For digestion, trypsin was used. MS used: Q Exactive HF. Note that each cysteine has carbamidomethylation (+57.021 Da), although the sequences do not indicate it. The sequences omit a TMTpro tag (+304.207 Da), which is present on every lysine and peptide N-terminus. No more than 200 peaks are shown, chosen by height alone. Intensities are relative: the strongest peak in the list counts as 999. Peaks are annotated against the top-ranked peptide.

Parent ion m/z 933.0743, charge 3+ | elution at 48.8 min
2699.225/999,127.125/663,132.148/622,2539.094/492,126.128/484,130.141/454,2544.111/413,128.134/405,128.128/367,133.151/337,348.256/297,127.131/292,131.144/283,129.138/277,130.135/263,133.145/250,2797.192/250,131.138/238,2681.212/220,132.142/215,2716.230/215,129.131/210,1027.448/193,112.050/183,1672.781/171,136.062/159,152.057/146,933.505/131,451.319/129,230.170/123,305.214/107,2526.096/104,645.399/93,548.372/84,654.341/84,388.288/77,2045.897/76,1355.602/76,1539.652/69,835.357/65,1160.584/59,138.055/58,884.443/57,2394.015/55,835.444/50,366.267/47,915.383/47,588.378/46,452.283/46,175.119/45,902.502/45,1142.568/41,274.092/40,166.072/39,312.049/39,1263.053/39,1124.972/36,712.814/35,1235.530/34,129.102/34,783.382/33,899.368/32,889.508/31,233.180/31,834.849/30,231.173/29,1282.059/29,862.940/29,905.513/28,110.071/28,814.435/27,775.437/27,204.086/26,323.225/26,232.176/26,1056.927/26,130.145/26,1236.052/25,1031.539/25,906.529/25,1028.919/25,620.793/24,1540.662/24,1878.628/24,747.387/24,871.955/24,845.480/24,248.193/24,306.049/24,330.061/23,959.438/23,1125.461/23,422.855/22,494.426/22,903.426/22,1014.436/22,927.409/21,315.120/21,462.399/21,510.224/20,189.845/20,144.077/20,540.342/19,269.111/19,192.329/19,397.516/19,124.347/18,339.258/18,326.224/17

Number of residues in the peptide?
Peptide length = 19 residues.

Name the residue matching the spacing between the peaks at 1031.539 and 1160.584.
Difference 129.045, in line with glutamate (E) (residue mass 129.043).

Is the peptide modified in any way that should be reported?
Yes, it carries phosphorylation on S10.

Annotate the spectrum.
451.319 = y(1), 588.378 = y(2), 645.399 = y(3), 845.480 = y(5), 902.502 = y(6), 1031.539 = y(7), 1160.584 = y(8), 452.283 = b(1), 654.341 = b(3), 783.382 = b(4), 1027.448 = b(6), 620.793 = b(8)²⁺, 1355.602 = b(9), 1142.568 = y(8)-H2O, 1672.781 = y(13)-H3PO4, 2045.897 = y(16)-H3PO4, 712.814 = b(10)-H3PO4²⁺, 1539.652 = b(11)-H3PO4, 834.849 = b(12)-H3PO4²⁺, 899.368 = b(13)-H3PO4²⁺, 2797.192 = parent, 110.071 = imm. H, 305.214 = whole tag, 126.128 = reporter, 127.125 = reporter, 127.131 = reporter, 128.128 = reporter, 128.134 = reporter, 129.131 = reporter, 129.138 = reporter, 130.135 = reporter, 130.141 = reporter, 130.145 = reporter, 131.138 = reporter, 131.144 = reporter, 132.142 = reporter, 132.148 = reporter, 133.145 = reporter, 133.151 = reporter, 1540.662 = b(11)-H3PO4 isotope

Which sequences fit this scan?
#1 FSDEEDGRDS(+79.97)DEEGAEGHK [99%]

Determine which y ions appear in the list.
y1, y2, y3, y5, y6, y7 and y8.

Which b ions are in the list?
b1, b3, b4, b6, b8 and b9.

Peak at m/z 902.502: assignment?
The peak at m/z 902.502 belongs to y(6), i.e. the last 6 residues (GAEGHK), charge 1+.

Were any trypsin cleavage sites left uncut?
No cut occurred after R8, so the count is 1.